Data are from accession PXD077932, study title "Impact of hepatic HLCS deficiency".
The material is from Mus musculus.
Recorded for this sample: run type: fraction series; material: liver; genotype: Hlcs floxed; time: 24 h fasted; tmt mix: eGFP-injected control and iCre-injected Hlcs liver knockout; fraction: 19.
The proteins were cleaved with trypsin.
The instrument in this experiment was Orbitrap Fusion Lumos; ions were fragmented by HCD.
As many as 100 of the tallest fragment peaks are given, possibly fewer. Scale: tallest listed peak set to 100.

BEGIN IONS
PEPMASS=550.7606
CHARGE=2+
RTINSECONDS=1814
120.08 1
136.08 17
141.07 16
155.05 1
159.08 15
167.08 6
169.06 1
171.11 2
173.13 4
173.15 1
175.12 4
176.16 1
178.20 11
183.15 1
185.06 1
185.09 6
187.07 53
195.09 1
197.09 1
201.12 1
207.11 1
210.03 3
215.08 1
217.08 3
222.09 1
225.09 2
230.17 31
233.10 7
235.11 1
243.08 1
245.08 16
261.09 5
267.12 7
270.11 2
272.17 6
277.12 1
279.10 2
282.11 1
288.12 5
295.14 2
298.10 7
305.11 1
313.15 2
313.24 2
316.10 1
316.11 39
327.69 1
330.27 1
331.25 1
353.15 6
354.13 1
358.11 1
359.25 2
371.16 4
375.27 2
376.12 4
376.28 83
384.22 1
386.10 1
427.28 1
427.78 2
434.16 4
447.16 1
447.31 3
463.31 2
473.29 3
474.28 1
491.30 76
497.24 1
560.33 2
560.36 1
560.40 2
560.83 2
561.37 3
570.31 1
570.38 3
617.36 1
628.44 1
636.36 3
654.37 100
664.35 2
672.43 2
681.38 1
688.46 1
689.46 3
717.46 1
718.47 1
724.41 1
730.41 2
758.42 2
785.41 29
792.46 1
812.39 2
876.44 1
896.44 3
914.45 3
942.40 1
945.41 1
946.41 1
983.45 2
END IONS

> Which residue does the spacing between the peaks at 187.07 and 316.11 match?
Here the gap is 129.04, a match for glutamate (E) with its residue mass of 129.04.

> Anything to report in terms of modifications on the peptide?
Yes, the peptide carries a TMT 6/10/11-plex tag on K7.

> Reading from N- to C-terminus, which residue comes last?
Lysine (K).

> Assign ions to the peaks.
y1 (376.28), y2 (491.30), y3 (654.37), y4 (785.41), y5 (914.45), b2 (187.07), b3 (316.11), b4 (447.16), y1-NH3 (359.25), y2-H2O (473.29), y2-NH3 (474.28), y3-H2O (636.36), y5-H2O (896.44), b2-H2O (169.06), b3-H2O (298.10), a2 (159.08), a3 (288.12), DE-CO internal (217.08), EM-CO internal (233.10), EM-H2O internal (243.08), DE internal (245.08), EM internal (261.09), YD internal (279.10), DEM-H2O internal (358.11), DEM internal (376.12), immonium Y (136.08), whole tag (230.17)

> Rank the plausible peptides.
ADEMYDK(+229.16)
Certainty: 95%
Other contenders: none found

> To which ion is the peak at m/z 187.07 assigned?
m/z 187.07, ion b2, the first 2 residues (AD), charge 1+.

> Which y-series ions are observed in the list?
y1, y2, y3, y4 and y5.

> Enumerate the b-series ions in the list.
b2, b3 and b4.

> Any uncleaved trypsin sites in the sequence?
No site was missed.